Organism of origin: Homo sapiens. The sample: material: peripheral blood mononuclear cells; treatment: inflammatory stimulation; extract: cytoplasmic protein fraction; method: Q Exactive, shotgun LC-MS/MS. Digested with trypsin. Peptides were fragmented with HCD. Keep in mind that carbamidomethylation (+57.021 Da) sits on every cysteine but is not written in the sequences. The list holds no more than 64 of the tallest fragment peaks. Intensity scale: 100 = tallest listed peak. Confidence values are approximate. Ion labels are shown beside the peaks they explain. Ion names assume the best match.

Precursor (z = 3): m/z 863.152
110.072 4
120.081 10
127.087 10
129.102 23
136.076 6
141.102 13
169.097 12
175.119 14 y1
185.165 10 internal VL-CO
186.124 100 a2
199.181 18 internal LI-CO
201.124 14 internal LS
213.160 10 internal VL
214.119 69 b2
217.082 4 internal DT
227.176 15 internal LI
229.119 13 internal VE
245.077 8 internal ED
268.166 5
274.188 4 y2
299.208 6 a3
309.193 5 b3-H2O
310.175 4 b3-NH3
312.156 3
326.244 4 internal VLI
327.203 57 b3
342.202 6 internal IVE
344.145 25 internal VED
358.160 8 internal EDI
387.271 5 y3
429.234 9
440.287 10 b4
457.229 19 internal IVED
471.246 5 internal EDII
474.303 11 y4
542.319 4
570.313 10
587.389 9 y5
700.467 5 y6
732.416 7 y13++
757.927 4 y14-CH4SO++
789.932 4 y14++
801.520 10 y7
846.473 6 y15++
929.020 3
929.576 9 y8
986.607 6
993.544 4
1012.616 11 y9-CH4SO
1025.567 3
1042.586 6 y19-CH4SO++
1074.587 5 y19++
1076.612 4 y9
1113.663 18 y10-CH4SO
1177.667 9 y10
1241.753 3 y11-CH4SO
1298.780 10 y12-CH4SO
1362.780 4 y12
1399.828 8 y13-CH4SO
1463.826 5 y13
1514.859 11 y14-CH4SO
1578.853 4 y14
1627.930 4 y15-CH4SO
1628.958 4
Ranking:
1. NVLIVEDIIDTGKTM(ox)QTLLSLVR (confident)
Mods: oxidation on M15; Calculated monoisotopic mass: 2586.4302 Da; Matched intensity: 82%; Cleavages seen: 17 of 22; Taxon: Homo sapiens